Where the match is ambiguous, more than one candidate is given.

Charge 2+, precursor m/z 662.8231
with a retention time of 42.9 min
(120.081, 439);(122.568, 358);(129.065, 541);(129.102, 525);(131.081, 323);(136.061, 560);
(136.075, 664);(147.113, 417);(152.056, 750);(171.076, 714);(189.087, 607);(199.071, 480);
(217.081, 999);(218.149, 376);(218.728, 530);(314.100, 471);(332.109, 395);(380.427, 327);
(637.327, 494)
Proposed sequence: TDDTAALSNAFAK
How sure: good
Modified residues: none
Formula: C56H89N15O22
Cleavages seen: 5 of 12
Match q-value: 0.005
Neutral mass: 1323.632 Da
Residues whose order the peaks leave open: T1-D2, T4-L7, S8-F11
Fragment assignments: 217.081 b2, 189.087 a2, 129.102 y1-H2O, 637.327 y6, 199.071 b2-H2O, 314.100 b3-H2O, 120.081 imm. F, 147.113 y1, 332.109 b3, 218.149 y2

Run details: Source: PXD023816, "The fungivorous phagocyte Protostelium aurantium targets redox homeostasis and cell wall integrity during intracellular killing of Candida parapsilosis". Species in the dataset: Lodderomyces parapsilosis and Planoprotostelium fungivorum. The study examines how the fungivorous amoeba Protostelium aurantium kills the pathogenic yeast Candida parapsilosis. Intracellular vesicles (cytoplasmic granules) of amoebae fed on C. parapsilosis were isolated, acid-extracted and analysed by proteomics to identify fungolytic vesicular proteins. Recorded for this sample: material: amoeba trophozoite cytoplasmic granules; medium: 2 mM phosphate buffer with Candida parapsilosis as food; extract: 2% acetic acid extract of membrane pellet, 10 kDa concentrated. The protease here was trypsin. Note that the instrument was Q Exactive HF.